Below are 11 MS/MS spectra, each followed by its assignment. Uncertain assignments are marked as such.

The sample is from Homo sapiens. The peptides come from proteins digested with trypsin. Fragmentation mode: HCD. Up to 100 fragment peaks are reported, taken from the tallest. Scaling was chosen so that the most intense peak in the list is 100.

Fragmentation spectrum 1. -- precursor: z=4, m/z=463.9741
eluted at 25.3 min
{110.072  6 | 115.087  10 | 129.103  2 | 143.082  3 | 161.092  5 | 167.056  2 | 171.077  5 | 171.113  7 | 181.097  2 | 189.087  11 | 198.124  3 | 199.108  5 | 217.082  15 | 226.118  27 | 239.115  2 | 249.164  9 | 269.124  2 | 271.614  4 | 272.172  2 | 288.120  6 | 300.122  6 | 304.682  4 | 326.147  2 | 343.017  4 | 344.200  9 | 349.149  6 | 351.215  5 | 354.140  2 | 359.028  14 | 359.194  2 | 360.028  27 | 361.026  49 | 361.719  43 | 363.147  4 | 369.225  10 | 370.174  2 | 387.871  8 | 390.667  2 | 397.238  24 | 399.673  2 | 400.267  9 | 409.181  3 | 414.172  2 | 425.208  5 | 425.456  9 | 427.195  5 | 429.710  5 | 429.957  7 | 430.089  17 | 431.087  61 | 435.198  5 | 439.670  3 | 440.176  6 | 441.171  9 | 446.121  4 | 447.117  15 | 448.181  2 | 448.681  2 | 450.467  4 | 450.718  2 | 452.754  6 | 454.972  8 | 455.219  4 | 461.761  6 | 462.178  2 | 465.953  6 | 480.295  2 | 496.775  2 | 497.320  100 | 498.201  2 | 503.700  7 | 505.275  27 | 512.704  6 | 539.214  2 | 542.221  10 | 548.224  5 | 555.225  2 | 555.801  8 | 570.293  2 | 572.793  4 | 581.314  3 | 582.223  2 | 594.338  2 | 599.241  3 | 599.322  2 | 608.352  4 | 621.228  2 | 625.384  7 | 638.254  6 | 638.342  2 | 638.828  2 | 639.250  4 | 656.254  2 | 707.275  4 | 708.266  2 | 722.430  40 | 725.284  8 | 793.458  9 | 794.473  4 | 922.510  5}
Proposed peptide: TPGNGDGGSTSEAPQPPRK, probability 99%
Matched peaks: 400.27 -> y3+, 497.32 -> y4+, 249.16 -> y4++, 625.38 -> y5+, 722.43 -> y6+, 361.72 -> y6++, 793.46 -> y7+, 397.24 -> y7++, 922.51 -> y8+, 461.76 -> y8++, 505.28 -> y9++, 555.80 -> y10++, 599.32 -> y11++, 199.11 -> b2+, 370.17 -> b4+, 427.20 -> b5+, 542.22 -> b6+, 599.24 -> b7+, 656.25 -> b8+, 129.10 -> y1-H2O+, 480.30 -> y4-NH3+, 608.35 -> y5-NH3+, 304.68 -> y5-NH3++, 452.75 -> y8-H2O++, 181.10 -> b2-H2O+, 409.18 -> b5-H2O+, 582.22 -> b7-NH3+, 638.25 -> b8-H2O+, 725.28 -> b9-H2O+, 171.11 -> a2+, 161.09 -> ST-CO internal, 171.08 -> ST-H2O internal, 189.09 -> ST internal, 198.12 -> PQ-CO internal, 217.08 -> SE internal, 226.12 -> PQ internal, 269.12 -> PGN internal, 288.12 -> SEA internal, 326.15 -> PGNG internal, 351.22 -> PPR internal, 441.17 -> PGNGD internal

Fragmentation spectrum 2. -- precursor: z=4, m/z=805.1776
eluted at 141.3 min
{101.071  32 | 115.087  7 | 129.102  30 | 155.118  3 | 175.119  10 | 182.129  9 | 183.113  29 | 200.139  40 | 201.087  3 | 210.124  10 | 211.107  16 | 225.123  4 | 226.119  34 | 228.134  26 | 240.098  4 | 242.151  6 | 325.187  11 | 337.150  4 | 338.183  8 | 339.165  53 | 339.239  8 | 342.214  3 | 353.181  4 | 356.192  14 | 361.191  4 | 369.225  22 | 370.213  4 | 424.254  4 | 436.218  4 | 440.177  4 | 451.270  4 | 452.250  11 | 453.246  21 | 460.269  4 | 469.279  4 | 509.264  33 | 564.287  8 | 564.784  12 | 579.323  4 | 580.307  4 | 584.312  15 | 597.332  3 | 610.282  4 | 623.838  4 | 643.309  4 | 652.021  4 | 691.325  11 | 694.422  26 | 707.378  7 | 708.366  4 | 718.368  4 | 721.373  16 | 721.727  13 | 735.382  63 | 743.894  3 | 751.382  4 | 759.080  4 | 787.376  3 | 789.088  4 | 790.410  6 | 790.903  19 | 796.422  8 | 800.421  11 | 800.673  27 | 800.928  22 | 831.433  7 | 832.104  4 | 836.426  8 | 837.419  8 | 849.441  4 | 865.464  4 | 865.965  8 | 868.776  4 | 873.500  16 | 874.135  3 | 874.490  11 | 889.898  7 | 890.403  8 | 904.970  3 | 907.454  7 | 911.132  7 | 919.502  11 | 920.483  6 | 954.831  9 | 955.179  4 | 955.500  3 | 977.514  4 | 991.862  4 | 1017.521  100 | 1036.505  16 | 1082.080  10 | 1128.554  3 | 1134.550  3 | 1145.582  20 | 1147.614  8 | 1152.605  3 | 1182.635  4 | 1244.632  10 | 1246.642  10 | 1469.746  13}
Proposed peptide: QVQLQQEAEPLKQVQPQVQPQAHSQPPR via the M+1 peak, probability 85%; QVQLQQEAEPLKQVQ(deam)PQVQPQAHSQPPR, probability 5%
The extra dalton could be deamidation or an isotope peak.
Matched peaks (top candidate): 175.12 -> y1+, 369.23 -> y3+, 584.31 -> y5+, 721.37 -> y6+, 361.19 -> y6++, 920.48 -> y8+, 1017.52 -> y9+, 509.26 -> y9++, 1145.58 -> y10+, 1244.63 -> y11+, 1469.75 -> y13+, 735.38 -> y13++, 1082.08 -> y19++, 721.73 -> y19+++, 1246.64 -> y22++, 831.43 -> y22+++, 874.14 -> y23+++, 228.13 -> b2+, 356.19 -> b3+, 469.28 -> b4+, 597.33 -> b5+, 1128.55 -> y10-NH3+, 564.29 -> y10-H2O++, 564.78 -> y10-NH3++, 790.41 -> y14-H2O++, 790.90 -> y14-NH3++, 210.12 -> b2-H2O+, 211.11 -> b2-NH3+, 338.18 -> b3-H2O+, 339.17 -> b3-NH3+, 451.27 -> b4-H2O+, 452.25 -> b4-NH3+, 579.32 -> b5-H2O+, 580.31 -> b5-NH3+, 707.38 -> b6-H2O+, 708.37 -> b6-NH3+, 836.43 -> b7-H2O+, 837.42 -> b7-NH3+, 907.45 -> b8-H2O+, 1036.51 -> b9-H2O+, 1134.55 -> b10-NH3+, 865.46 -> b15-H2O++, 865.97 -> b15-NH3++, 101.07 -> a1+, 200.14 -> a2+, 800.42 -> precursor-H2O++++, 800.67 -> precursor-NH3++++, 201.09 -> EA internal, 226.12 -> QP internal, 242.15 -> QL internal, 325.19 -> VQP internal, 339.24 -> PLK internal, 453.25 -> QVQP internal, 694.42 -> PLKQVQ internal, 800.93 -> precursor-NH3++++ 13C

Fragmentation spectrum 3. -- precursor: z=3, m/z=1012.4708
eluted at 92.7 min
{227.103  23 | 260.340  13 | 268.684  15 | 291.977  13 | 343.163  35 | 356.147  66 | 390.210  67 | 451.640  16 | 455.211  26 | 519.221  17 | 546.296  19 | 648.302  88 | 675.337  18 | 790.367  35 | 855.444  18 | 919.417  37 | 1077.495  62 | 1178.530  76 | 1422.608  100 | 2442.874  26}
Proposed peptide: (carb)-VLDNYLTSPLPEEVDETSAEDEGVSQR, probability 90%
Matched peaks: 390.21 -> y3+, 546.30 -> y5+, 675.34 -> y6+, 790.37 -> y7+, 919.42 -> y8+, 1077.50 -> y10+, 1178.53 -> y11+, 1422.61 -> y13+, 648.30 -> b5+, 227.10 -> PE internal, 343.16 -> LDN internal, 356.15 -> PEE internal, 455.21 -> PEEV internal

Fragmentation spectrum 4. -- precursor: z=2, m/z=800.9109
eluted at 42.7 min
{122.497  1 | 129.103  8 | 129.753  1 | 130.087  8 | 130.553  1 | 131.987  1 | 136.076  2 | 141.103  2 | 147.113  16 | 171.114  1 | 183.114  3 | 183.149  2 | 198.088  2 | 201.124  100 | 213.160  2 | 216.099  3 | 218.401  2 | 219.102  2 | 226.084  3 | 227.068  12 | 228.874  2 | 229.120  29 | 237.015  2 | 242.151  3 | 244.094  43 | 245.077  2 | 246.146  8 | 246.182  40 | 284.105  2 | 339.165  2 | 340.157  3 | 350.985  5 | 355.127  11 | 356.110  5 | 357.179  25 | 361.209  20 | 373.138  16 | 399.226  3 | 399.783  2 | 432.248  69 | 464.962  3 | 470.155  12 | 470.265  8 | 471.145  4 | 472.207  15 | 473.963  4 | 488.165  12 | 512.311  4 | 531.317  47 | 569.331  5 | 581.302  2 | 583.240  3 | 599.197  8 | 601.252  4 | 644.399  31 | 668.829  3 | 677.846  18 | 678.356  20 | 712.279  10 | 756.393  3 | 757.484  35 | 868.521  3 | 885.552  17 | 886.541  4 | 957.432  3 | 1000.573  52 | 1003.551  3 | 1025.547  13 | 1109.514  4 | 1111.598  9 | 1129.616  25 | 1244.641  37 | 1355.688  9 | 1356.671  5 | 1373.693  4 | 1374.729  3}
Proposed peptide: DIQDEN(deam)QLLVADVK, probability 80%; DIQDENQ(deam)LLVADVK, probability 20%
Localization is not certain.
Matched peaks (top candidate): 147.11 -> y1+, 246.18 -> y2+, 361.21 -> y3+, 432.25 -> y4+, 531.32 -> y5+, 644.40 -> y6+, 757.48 -> y7+, 885.55 -> y8+, 1000.57 -> y9+, 1129.62 -> y10+, 1244.64 -> y11+, 229.12 -> b2+, 357.18 -> b3+, 472.21 -> b4+, 601.25 -> b5+, 957.43 -> b8+, 129.10 -> y1-H2O+, 130.09 -> y1-NH3+, 868.52 -> y8-NH3+, 1111.60 -> y10-H2O+, 1355.69 -> y12-NH3+, 677.85 -> y12-H2O++, 339.17 -> b3-H2O+, 340.16 -> b3-NH3+, 583.24 -> b5-H2O+, 201.12 -> a2+, 171.11 -> VA internal, 213.16 -> LV internal, 216.10 -> QD-CO internal, 227.07 -> DE-H2O internal, 242.15 -> IQ internal, 244.09 -> QD internal, 245.08 -> DE internal, 355.13 -> QDE-H2O internal, 373.14 -> QDE internal, 399.23 -> LVAD internal, 470.27 -> N(deam)QLL internal, 488.17 -> QDEN(deam) internal

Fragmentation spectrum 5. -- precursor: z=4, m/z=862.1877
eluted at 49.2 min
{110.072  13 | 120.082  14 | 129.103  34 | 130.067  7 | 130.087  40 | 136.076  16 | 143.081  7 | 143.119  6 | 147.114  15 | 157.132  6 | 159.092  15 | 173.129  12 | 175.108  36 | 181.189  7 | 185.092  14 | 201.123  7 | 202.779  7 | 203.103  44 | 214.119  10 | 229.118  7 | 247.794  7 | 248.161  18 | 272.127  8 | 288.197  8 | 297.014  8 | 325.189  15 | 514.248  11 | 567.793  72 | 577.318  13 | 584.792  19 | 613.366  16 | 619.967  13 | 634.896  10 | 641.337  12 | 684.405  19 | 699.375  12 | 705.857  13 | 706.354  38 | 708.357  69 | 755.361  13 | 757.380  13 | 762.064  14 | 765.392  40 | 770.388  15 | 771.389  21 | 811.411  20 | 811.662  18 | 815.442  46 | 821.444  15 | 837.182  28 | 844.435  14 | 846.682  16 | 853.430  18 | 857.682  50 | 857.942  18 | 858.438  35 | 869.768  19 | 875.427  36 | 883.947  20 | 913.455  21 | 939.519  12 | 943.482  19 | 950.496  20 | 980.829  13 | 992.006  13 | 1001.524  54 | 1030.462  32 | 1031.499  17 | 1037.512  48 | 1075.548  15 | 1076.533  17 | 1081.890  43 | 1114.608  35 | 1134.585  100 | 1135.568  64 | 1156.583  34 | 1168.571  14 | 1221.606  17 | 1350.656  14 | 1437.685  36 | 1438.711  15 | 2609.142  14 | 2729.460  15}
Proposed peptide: TTSNTLHYIHIEQLDKISESPSEIMESLTK via the M+1 peak, probability 85%
Matched peaks: 147.11 -> y1+, 248.16 -> y2+, 577.32 -> y5+, 708.36 -> y6+, 821.44 -> y7+, 950.50 -> y8+, 1037.51 -> y9+, 1134.59 -> y10+, 567.79 -> y10++, 1221.61 -> y11+, 1350.66 -> y12+, 1437.69 -> y13+, 980.83 -> y25+++, 811.41 -> y28++++, 203.10 -> b2+, 755.36 -> b7+, 1031.50 -> b9+, 1168.57 -> b10+, 584.79 -> b10++, 641.34 -> b11++, 705.86 -> b12++, 883.95 -> b15++, 875.43 -> b23+++, 129.10 -> y1-H2O+, 130.09 -> y1-NH3+, 185.09 -> b2-H2O+, 272.13 -> b3-H2O+, 175.11 -> a2+, 857.68 -> precursor-NH3++++, 173.13 -> IS-CO internal, 201.12 -> IS internal, 229.12 -> LD internal, 110.07 -> H immonium, 136.08 -> Y immonium, 706.35 -> b12++ 13C, 811.66 -> y28++++ 13C

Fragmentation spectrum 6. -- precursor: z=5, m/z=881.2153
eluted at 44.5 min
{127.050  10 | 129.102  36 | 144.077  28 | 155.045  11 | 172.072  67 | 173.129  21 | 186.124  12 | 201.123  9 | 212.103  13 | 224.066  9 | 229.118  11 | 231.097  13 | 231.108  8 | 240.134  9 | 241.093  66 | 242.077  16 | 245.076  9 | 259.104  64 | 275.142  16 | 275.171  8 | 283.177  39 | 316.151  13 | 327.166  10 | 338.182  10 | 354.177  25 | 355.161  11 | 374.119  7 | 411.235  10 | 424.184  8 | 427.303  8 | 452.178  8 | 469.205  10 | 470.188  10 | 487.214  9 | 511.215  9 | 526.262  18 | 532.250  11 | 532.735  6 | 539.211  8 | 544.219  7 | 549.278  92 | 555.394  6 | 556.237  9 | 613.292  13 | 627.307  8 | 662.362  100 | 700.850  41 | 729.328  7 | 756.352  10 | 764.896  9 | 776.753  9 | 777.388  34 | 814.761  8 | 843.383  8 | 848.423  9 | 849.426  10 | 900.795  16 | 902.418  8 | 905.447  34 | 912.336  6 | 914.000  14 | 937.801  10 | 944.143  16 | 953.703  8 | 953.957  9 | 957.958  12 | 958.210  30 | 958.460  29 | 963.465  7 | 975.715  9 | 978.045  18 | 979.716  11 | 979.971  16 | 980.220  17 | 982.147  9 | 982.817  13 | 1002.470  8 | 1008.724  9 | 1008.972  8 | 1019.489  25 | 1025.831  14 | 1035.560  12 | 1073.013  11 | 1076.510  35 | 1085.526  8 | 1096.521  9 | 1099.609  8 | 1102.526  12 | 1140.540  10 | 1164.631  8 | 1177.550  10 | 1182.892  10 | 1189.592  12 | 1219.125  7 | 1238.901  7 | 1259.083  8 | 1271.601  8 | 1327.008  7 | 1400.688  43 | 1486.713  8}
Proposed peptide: NGSLDSPGKQDTEEDEEEDEKDKGKLKPNLGNGADLPNYR, probability 99%
Matched peaks: 338.18 -> y2+, 549.28 -> y4+, 275.14 -> y4++, 662.36 -> y5+, 777.39 -> y6+, 848.42 -> y7+, 905.45 -> y8+, 1019.49 -> y9+, 1076.51 -> y10+, 1189.59 -> y11+, 1400.69 -> y13+, 700.85 -> y13++, 764.90 -> y14++, 914.00 -> y17++, 978.05 -> y18++, 1035.56 -> y19++, 1099.61 -> y20++, 814.76 -> y22+++, 900.80 -> y24+++, 982.15 -> y26+++, 1182.89 -> y31+++, 172.07 -> b2+, 259.10 -> b3+, 487.21 -> b5+, 532.25 -> y4-NH3+, 1002.47 -> y9-NH3+, 155.05 -> b2-NH3+, 241.09 -> b3-H2O+, 242.08 -> b3-NH3+, 354.18 -> b4-H2O+, 355.16 -> b4-NH3+, 469.21 -> b5-H2O+, 470.19 -> b5-NH3+, 556.24 -> b6-H2O+, 144.08 -> a2+, 231.11 -> a3+, 173.13 -> SL-CO internal, 186.12 -> GK internal, 201.12 -> SL internal, 212.10 -> PN internal, 229.12 -> LD internal, 231.10 -> TE internal, 245.08 -> ED internal, 283.18 -> PGK internal, 316.15 -> SLD internal, 374.12 -> EED internal, 411.24 -> PGKQ internal, 427.30 -> KGKL internal, 526.26 -> PGKQD internal, 627.31 -> PGKQDT internal

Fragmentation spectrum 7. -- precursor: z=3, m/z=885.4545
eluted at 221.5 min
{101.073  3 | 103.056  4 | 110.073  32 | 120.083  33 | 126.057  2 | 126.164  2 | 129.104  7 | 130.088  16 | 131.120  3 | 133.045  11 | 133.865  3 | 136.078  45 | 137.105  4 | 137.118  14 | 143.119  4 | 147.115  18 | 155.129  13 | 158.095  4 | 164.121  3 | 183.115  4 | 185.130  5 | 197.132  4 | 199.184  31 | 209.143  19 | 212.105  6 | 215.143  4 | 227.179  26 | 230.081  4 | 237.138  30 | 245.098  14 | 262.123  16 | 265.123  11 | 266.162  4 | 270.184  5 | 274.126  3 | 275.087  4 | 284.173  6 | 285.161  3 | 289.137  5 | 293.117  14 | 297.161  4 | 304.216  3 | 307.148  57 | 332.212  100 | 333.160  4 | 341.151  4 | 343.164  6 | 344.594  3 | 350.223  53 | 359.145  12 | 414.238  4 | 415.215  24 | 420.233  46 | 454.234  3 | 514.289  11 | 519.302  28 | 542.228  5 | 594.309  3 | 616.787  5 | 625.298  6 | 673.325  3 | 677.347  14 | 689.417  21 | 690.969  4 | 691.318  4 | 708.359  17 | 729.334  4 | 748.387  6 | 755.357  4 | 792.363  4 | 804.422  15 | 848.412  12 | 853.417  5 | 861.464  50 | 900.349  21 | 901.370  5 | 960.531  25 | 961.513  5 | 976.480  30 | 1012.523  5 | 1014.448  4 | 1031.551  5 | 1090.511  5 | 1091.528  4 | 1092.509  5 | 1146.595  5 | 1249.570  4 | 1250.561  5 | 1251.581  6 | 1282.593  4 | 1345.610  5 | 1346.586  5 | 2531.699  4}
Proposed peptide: HVIPMNPNTDDLFKAVGDGIVLC(cam)K via the M+1 peak, probability 75%; HVIPMN(deam)PNTDDLFKAVGDGIVLC(cam)K, probability 10%; HVIPMNPN(deam)TDDLFKAVGDGIVLC(cam)K, probability 5%
Matched peaks (top candidate): 147.12 -> y1+, 307.15 -> y2+, 420.23 -> y3+, 519.30 -> y4+, 689.42 -> y6+, 861.46 -> y8+, 960.53 -> y9+, 237.14 -> b2+, 350.22 -> b3+, 129.10 -> y1-H2O+, 130.09 -> y1-NH3+, 289.14 -> y2-H2O+, 332.21 -> b3-H2O+, 209.14 -> a2+, 212.11 -> NP internal, 230.08 -> GDG internal, 270.18 -> GIV internal, 274.13 -> LC(cam) internal, 343.16 -> AVGD internal, 110.07 -> H immonium, 120.08 -> F immonium, 133.05 -> C(cam) immonium

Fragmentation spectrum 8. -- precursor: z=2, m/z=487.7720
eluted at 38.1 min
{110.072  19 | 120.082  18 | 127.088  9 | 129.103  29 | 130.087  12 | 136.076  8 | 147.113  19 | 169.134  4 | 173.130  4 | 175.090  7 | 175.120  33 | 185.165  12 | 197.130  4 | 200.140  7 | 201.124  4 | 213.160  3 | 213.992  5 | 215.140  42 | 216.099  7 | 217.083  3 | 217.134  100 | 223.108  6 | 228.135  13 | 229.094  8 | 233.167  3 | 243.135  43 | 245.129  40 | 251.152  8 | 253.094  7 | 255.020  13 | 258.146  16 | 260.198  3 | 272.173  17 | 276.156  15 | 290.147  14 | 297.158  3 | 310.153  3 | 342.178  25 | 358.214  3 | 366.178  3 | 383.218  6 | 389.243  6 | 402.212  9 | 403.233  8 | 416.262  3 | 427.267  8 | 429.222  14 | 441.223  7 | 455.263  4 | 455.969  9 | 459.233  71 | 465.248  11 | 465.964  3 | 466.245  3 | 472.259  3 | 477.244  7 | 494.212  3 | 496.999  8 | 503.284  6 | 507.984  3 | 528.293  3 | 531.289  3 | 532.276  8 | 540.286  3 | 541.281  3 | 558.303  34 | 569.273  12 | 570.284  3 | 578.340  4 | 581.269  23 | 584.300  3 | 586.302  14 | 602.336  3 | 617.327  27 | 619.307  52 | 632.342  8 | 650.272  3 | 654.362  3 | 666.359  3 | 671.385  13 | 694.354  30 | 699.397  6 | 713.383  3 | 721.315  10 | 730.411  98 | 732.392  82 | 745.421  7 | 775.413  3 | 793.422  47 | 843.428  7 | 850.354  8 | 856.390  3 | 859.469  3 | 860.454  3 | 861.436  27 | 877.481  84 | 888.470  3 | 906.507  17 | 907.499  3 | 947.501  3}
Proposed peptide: PFLNNIEK, probability 99%
Matched peaks: 147.11 -> y1+, 276.16 -> y2+, 389.24 -> y3+, 503.28 -> y4+, 617.33 -> y5+, 730.41 -> y6+, 877.48 -> y7+, 245.13 -> b2+, 358.21 -> b3+, 472.26 -> b4+, 586.30 -> b5+, 129.10 -> y1-H2O+, 130.09 -> y1-NH3+, 258.15 -> y2-H2O+, 713.38 -> y6-NH3+, 859.47 -> y7-H2O+, 860.45 -> y7-NH3+, 569.27 -> b5-NH3+, 217.13 -> a2+, 558.30 -> a5+, 342.18 -> LNN internal, 455.26 -> LNNI internal, 120.08 -> F immonium

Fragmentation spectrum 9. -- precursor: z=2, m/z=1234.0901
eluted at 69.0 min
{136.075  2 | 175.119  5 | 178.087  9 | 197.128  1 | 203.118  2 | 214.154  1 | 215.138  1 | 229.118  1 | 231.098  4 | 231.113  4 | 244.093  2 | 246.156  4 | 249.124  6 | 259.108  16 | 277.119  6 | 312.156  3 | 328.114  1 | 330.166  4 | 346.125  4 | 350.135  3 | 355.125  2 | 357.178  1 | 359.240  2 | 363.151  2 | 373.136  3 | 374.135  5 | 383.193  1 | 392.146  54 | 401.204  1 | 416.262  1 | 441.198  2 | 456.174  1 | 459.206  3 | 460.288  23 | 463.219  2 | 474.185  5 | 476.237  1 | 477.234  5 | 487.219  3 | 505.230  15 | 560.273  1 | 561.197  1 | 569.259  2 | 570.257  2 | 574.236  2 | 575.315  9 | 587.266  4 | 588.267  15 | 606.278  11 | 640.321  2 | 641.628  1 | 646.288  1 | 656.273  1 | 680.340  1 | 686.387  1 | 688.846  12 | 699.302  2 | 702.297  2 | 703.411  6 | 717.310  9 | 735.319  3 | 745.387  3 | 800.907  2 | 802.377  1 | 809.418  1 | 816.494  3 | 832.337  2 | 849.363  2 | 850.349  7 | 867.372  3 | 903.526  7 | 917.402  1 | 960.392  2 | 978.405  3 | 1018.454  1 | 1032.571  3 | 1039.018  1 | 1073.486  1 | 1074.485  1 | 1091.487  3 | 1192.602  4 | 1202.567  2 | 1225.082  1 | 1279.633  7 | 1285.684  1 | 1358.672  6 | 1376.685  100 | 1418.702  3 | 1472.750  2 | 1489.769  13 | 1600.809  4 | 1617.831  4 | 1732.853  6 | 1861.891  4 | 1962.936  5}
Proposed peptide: (ac)-YADLTEDQLPSC(cam)ESLKDTIAR, probability 99%
Matched peaks: 175.12 -> y1+, 246.16 -> y2+, 359.24 -> y3+, 460.29 -> y4+, 575.32 -> y5+, 703.41 -> y6+, 816.49 -> y7+, 903.53 -> y8+, 1032.57 -> y9+, 1192.60 -> y10+, 1279.63 -> y11+, 640.32 -> y11++, 1376.69 -> y12+, 688.85 -> y12++, 1489.77 -> y13+, 745.39 -> y13++, 1617.83 -> y14+, 809.42 -> y14++, 1732.85 -> y15+, 1861.89 -> y16+, 1962.94 -> y17+, 277.12 -> b2+, 392.15 -> b3+, 505.23 -> b4+, 606.28 -> b5+, 735.32 -> b6+, 850.35 -> b7+, 978.41 -> b8+, 1091.49 -> b9+, 686.39 -> y6-NH3+, 1358.67 -> y12-H2O+, 1472.75 -> y13-NH3+, 1600.81 -> y14-NH3+, 800.91 -> y14-NH3++, 259.11 -> b2-H2O+, 374.14 -> b3-H2O+, 487.22 -> b4-H2O+, 588.27 -> b5-H2O+, 717.31 -> b6-H2O+, 832.34 -> b7-H2O+, 960.39 -> b8-H2O+, 1073.49 -> b9-H2O+, 178.09 -> a1+, 249.12 -> a2+, 477.23 -> a4+, 1225.08 -> precursor-H2O++, 197.13 -> LT-H2O internal, 215.14 -> LT internal, 229.12 -> DL internal, 231.10 -> TE internal, 244.09 -> DQ internal, 312.16 -> DLT-H2O internal, 328.11 -> TED-H2O internal, 330.17 -> DLT internal, 346.13 -> TED internal, 355.13 -> EDQ-H2O internal, 357.18 -> DQL internal, 373.14 -> EDQ internal, 401.20 -> ADLT internal, 459.21 -> DLTE internal, 474.19 -> TEDQ internal, 561.20 -> PSC(cam)ES internal, 136.08 -> Y immonium, 1074.49 -> b9-H2O+ 13C

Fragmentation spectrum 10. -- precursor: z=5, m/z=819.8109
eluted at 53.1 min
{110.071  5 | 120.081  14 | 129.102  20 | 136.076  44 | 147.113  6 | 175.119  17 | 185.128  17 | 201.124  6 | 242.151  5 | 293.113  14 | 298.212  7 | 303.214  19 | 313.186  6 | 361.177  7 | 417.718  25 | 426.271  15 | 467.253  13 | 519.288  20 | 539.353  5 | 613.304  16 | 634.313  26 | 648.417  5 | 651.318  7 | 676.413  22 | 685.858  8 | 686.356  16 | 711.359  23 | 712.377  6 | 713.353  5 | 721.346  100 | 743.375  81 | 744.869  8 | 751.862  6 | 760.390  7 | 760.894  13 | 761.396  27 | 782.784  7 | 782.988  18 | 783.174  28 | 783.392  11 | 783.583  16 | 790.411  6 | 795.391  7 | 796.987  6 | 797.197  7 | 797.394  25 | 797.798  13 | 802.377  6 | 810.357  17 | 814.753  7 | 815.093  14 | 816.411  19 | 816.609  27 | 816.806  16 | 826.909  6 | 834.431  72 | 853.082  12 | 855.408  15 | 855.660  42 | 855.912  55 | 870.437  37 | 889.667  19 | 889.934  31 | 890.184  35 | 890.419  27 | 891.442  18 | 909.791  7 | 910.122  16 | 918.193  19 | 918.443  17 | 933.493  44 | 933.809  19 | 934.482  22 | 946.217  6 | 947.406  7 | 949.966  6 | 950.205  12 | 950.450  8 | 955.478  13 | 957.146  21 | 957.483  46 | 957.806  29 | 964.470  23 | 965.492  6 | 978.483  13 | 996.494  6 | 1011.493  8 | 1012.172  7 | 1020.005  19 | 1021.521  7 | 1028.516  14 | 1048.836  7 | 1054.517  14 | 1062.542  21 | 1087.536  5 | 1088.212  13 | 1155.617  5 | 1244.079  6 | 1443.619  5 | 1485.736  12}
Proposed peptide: LALQLHPDRNPDDPQAQEKFQDLGAAYEVLSDSEKR via the M+1 peak, probability 90%
Matched peaks: 175.12 -> y1+, 303.21 -> y2+, 519.29 -> y4+, 634.31 -> y5+, 721.35 -> y6+, 361.18 -> y6++, 834.43 -> y7+, 417.72 -> y7++, 933.49 -> y8+, 467.25 -> y8++, 1062.54 -> y9+, 613.30 -> y10++, 826.91 -> y15++, 964.47 -> y17++, 1028.52 -> y18++, 795.39 -> y21+++, 870.44 -> y23+++, 782.78 -> y34^5, 796.99 -> y35^5, 185.13 -> b2+, 298.21 -> b3+, 426.27 -> b4+, 539.35 -> b5+, 676.41 -> b6+, 685.86 -> b12++, 1485.74 -> b13+, 743.38 -> b13++, 891.44 -> b16++, 955.48 -> b17++, 1020.01 -> b18++, 814.75 -> b21+++, 853.08 -> b22+++, 909.79 -> b24+++, 957.15 -> b26+++, 1011.49 -> b27+++, 1054.52 -> b28+++, 1087.54 -> b29+++, 816.41 -> y7-H2O+, 760.39 -> y14-H2O++, 783.39 -> b14-NH3++, 648.42 -> a6+, 201.12 -> LS internal, 242.15 -> LQ internal, 293.11 -> YE internal, 313.19 -> ALQ internal, 110.07 -> H immonium, 120.08 -> F immonium, 136.08 -> Y immonium, 686.36 -> b12++ 13C, 760.89 -> y14-H2O++ 13C, 782.99 -> y34^5 13C, 815.09 -> b21+++ 13C, 910.12 -> b24+++ 13C, 957.48 -> b26+++ 13C

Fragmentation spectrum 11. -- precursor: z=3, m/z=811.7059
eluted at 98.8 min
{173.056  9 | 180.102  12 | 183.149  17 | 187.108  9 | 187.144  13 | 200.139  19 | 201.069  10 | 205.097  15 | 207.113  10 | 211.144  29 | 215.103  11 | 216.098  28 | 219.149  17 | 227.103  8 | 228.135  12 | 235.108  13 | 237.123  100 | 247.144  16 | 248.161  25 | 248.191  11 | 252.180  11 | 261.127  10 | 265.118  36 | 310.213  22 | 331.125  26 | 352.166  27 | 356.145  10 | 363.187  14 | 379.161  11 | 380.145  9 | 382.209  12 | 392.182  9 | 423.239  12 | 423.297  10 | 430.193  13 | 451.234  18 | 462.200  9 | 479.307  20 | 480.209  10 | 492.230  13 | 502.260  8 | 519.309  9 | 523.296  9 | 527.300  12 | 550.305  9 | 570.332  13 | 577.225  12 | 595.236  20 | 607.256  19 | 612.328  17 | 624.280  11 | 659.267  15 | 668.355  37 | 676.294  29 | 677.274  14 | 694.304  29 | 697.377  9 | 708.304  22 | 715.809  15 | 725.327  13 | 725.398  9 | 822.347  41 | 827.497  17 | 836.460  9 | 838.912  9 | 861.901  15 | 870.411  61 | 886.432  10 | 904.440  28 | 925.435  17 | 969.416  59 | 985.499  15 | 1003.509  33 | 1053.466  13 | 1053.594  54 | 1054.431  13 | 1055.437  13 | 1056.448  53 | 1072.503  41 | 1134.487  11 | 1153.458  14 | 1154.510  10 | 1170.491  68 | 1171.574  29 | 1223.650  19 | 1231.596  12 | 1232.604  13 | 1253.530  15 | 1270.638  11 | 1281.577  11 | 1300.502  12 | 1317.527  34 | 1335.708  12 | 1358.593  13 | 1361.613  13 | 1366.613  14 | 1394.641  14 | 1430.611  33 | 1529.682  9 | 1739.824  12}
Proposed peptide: TYNTDVPLVLM(ox)NSFNTDEDTK, probability 99%
Matched peaks: 248.16 -> y2+, 363.19 -> y3+, 492.23 -> y4+, 607.26 -> y5+, 708.30 -> y6+, 822.35 -> y7+, 969.42 -> y8+, 1056.45 -> y9+, 1170.49 -> y10+, 1317.53 -> y11+, 659.27 -> y11++, 1430.61 -> y12+, 715.81 -> y12++, 1529.68 -> y13+, 1739.82 -> y15+, 870.41 -> y15++, 265.12 -> b2+, 379.16 -> b3+, 480.21 -> b4+, 595.24 -> b5+, 694.30 -> b6+, 904.44 -> b8+, 1003.51 -> b9+, 1153.46 -> y10-NH3+, 1253.53 -> y11-CH4SO+, 1300.50 -> y11-NH3+, 1366.61 -> y12-CH4SO+, 861.90 -> y15-NH3++, 462.20 -> b4-H2O+, 577.23 -> b5-H2O+, 676.29 -> b6-H2O+, 677.27 -> b6-NH3+, 886.43 -> b8-H2O+, 985.50 -> b9-H2O+, 237.12 -> a2+, 183.15 -> PL-CO internal, 187.11 -> DV-CO internal, 207.11 -> SF-CO internal, 211.14 -> PL internal, 215.10 -> DV internal, 216.10 -> NT internal, 235.11 -> SF internal, 261.13 -> LM(ox) internal, 310.21 -> VPL internal, 331.13 -> NTD internal, 423.30 -> PLVL internal, 430.19 -> NTDV internal, 570.33 -> PLVLM(ox) internal